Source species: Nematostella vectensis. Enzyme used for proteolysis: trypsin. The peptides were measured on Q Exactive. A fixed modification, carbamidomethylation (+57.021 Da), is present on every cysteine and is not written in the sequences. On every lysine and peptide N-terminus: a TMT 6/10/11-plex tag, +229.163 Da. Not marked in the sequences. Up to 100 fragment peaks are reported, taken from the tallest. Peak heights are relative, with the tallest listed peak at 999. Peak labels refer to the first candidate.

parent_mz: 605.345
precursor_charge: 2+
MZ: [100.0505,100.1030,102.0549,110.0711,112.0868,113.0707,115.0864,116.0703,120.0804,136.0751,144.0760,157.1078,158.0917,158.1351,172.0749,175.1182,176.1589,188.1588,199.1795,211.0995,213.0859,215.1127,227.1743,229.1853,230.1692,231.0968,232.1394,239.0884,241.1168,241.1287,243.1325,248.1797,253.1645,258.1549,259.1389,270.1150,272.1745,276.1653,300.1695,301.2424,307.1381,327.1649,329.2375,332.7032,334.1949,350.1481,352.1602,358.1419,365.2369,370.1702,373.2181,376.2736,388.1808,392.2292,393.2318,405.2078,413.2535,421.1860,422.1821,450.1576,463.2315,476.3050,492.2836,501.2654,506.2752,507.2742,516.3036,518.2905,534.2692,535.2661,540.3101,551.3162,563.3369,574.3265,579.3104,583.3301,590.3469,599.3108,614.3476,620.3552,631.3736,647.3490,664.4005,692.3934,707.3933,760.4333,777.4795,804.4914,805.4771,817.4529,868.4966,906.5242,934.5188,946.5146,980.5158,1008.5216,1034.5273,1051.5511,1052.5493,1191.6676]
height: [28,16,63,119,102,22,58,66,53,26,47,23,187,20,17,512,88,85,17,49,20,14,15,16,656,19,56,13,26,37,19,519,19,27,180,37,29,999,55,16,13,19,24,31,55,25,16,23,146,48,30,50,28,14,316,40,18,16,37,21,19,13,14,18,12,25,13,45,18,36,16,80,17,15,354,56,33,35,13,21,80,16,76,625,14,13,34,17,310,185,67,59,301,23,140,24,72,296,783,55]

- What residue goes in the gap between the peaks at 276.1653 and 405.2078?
  The residue matching the gap of 129.0425 is glutamate (E), residue mass 129.0426.

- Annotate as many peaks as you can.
  102.05 is E immonium | 112.09 is R-NH3 immonium | 136.08 is Y immonium | 157.11 is y1-H2O | 158.09 is y1-NH3 | 175.12 is y1 | 199.18 is int. LI-CO | 213.09 is int. ET-H2O | 227.17 is int. LI | 230.17 is cleaved tag | 231.10 is int. ET | 243.13 is int. IE | 258.15 is y2-H2O | 259.14 is y2-NH3 | 272.17 is int. WL-CO | 276.17 is y2 | 300.17 is int. WL | 365.24 is a1 | 388.18 is y3-NH3 | 393.23 is b1 | 405.21 is y3 | 413.25 is int. WLI | 501.27 is y4-NH3 | 518.29 is y4 | 551.32 is a2 | 579.31 is b2 | 614.35 is y5-NH3 | 631.37 is y5 | 664.40 is a3 | 692.39 is b3 | 777.48 is a4 | 805.48 is b4 | 817.45 is y6 | 906.52 is a5 | 934.52 is b5

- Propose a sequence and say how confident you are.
  YWLIETR, 99%

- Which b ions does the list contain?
  b1, b2, b3, b4 and b5.